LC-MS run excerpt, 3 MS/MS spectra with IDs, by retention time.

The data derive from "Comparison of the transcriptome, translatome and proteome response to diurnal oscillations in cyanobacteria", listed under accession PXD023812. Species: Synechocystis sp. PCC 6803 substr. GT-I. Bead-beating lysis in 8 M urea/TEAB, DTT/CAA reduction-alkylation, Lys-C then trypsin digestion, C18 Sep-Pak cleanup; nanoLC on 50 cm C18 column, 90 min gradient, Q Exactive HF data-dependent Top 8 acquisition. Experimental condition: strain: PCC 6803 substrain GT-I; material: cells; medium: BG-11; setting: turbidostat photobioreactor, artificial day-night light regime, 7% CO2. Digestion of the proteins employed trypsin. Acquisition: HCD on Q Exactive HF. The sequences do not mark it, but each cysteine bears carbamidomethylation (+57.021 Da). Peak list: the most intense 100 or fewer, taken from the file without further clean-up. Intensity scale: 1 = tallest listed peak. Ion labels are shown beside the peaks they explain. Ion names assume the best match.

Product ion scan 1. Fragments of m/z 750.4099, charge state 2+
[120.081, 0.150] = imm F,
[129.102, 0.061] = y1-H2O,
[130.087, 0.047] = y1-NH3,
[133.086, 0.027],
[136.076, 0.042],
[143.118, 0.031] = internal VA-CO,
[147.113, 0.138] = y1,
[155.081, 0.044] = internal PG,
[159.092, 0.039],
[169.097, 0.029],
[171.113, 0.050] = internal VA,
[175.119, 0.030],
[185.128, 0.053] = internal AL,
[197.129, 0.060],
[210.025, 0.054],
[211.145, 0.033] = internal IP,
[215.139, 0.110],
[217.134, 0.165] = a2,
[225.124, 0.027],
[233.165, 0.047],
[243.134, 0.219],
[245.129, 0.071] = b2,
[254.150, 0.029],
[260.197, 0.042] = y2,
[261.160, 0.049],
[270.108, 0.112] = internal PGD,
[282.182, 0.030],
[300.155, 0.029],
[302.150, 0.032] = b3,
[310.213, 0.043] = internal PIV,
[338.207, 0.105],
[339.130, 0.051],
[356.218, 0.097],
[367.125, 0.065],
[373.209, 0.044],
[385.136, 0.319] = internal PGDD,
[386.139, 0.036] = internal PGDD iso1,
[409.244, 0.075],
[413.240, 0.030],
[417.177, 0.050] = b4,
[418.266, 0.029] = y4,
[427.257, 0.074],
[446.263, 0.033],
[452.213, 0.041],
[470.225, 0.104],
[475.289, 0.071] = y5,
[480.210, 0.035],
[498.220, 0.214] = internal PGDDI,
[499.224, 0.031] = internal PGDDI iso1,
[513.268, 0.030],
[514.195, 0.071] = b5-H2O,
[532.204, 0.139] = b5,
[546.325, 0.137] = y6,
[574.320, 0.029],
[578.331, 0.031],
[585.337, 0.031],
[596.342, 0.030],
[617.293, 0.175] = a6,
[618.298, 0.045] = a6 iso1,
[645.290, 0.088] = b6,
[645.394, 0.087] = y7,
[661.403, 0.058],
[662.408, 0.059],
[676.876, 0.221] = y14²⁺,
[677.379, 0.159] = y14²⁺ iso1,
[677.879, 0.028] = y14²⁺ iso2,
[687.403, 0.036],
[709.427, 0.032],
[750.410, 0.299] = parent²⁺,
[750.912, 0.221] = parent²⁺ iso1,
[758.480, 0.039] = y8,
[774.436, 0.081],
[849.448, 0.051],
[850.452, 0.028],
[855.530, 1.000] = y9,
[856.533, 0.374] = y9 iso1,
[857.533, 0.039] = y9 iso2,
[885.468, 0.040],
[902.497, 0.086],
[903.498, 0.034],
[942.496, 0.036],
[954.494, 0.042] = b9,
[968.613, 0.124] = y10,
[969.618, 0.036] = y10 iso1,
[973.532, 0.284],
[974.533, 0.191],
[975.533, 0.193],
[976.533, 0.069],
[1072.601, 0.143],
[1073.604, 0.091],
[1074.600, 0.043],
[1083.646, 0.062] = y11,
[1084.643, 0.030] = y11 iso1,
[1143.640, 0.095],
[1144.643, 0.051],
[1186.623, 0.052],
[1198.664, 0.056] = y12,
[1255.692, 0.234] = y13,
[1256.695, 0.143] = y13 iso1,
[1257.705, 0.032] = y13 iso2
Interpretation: FPGDDIPIVAGSALK
Probability: 0.99
Elemental formula: C69H110N16O21 | Cleavage: one end was not made by the enzyme

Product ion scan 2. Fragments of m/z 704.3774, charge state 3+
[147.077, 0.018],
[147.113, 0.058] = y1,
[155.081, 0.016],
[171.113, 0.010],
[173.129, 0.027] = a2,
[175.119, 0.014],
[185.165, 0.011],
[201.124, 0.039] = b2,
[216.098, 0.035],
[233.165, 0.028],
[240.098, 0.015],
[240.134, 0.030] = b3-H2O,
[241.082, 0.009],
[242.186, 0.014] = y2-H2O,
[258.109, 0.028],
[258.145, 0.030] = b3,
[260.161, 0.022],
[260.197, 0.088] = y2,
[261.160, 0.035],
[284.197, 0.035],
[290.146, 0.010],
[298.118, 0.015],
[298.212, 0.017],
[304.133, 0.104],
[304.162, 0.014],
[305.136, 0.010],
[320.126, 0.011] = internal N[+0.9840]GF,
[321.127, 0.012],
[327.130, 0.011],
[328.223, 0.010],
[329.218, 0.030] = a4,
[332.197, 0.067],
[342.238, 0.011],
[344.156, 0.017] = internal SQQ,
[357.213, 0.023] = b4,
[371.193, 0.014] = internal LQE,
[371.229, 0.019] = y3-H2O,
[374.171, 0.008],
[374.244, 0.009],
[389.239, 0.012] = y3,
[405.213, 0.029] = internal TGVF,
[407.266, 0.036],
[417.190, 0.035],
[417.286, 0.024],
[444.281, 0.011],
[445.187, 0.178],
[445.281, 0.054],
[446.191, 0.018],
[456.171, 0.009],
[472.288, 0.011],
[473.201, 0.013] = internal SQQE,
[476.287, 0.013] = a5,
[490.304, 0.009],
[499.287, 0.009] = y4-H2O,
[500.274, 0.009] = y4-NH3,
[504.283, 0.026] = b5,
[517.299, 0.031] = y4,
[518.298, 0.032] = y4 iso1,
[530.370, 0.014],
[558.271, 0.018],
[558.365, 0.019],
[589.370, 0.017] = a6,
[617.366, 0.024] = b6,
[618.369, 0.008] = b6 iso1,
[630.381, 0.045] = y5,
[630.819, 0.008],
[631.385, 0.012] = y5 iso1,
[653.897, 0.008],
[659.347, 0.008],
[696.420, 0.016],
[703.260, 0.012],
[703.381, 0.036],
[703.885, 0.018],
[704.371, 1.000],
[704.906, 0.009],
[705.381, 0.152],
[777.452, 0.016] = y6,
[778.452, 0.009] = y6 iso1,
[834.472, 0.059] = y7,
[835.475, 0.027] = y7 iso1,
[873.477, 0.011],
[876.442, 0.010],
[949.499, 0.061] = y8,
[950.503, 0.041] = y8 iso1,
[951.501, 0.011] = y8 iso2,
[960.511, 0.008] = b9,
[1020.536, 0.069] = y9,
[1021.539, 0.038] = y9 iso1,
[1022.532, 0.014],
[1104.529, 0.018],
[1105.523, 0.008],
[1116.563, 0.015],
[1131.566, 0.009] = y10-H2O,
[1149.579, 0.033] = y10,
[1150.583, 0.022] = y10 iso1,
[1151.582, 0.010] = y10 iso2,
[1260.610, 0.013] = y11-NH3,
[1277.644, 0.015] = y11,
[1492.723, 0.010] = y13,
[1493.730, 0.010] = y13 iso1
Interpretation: VTGVFISQQEAN[+0.9840]GFLQELK selected as M+2
Probability: 0.90
Elemental formula: C95H149N23O31

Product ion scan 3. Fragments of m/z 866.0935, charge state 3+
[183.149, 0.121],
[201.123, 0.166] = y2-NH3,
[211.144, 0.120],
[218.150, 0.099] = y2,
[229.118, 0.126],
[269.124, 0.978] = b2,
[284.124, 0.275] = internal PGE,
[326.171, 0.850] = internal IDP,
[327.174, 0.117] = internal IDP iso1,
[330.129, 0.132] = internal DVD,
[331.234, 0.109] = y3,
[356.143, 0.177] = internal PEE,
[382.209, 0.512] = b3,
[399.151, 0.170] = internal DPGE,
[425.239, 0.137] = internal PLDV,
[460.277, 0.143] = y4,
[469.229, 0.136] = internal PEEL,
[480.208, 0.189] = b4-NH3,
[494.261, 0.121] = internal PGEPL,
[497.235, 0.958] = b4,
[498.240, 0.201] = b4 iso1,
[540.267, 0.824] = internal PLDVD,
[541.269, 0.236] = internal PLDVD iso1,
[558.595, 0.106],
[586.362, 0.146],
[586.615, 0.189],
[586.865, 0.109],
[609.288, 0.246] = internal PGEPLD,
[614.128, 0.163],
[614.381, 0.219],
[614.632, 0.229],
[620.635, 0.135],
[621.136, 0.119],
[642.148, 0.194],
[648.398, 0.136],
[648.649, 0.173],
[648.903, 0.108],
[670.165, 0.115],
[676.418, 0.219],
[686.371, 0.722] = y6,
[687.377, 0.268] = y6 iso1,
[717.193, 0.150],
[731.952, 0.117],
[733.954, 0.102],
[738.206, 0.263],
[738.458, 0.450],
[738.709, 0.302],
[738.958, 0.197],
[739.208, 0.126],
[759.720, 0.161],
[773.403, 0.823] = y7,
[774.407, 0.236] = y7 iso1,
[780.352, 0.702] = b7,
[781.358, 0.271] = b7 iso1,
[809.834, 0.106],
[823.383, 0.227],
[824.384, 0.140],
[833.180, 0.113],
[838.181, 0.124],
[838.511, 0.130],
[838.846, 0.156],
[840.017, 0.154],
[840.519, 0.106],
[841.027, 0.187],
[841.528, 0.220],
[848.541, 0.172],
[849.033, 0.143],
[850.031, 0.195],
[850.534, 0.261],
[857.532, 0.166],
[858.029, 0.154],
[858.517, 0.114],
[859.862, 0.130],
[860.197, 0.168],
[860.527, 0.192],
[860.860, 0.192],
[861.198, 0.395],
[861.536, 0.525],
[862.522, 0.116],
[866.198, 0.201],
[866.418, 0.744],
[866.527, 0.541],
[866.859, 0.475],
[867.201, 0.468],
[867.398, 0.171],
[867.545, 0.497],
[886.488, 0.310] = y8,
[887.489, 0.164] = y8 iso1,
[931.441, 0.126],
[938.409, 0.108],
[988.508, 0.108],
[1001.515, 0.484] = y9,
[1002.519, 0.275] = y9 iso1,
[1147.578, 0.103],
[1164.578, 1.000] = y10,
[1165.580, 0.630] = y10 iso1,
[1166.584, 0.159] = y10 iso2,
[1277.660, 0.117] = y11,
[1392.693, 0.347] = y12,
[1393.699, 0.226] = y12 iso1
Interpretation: [+26.0157]-NQIDPGEPLDVDIYDLSPEELAK
Probability: 0.85